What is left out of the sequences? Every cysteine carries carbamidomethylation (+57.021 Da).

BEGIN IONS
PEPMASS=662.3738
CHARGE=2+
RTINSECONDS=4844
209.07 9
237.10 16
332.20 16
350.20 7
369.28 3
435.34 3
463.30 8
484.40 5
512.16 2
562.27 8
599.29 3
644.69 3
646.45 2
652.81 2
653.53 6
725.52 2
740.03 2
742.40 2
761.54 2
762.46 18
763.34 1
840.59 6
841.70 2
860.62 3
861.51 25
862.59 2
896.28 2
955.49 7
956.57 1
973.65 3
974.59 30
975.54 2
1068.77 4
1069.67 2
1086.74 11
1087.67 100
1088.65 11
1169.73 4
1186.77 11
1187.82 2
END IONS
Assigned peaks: 209.07 (a(2)+) | 237.10 (b(2)+) | 332.20 (b(3)-H2O+) | 350.20 (b(3)+) | 369.28 (y(3)+) | 435.34 (a(4)+) | 463.30 (b(4)+) | 484.40 (y(4)+) | 562.27 (b(5)+) | 599.29 (y(5)+) | 653.53 (precursor-H2O++) | 725.52 (b(6)+) | 762.46 (y(6)+) | 763.34 (y(6)+ isotope) | 840.59 (b(7)+) | 841.70 (b(7)+ isotope) | 861.51 (y(7)+) | 862.59 (y(7)+ isotope) | 955.49 (b(8)+) | 974.59 (y(8)+) | 975.54 (y(8)+ isotope) | 1068.77 (b(9)+) | 1087.67 (y(9)+) | 1088.65 (y(9)+ isotope) | 1186.77 (y(10)+) | 1187.82 (y(10)+ isotope)
Match: HVLIVYDDLTK[Label:13C(6)15N(2)]
Estimated probability: 99%
Modifications: a heavy SILAC label on K11 | Elemental formula: C55[13C]6H98N12[15N]2O18 | Precursor mass error: +0.4 ppm | Explained intensity: 89% | Bond coverage: 9 of 10 | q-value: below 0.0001 | From protein: ATP synthase subunit alpha (atpA, A6QIU9) | Position in protein: 255-265 | Neutral mass: 1322.733 Da

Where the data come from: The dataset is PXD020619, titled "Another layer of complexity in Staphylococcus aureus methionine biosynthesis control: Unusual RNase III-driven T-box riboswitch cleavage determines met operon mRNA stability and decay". The sample analysed here came from Staphylococcus aureus subsp. aureus str. Newman. Enzymatic digestion was performed using trypsin. The technique used to fragment the peptides was CID. Fragments were measured at unit resolution, so match them within 0.5 m/z.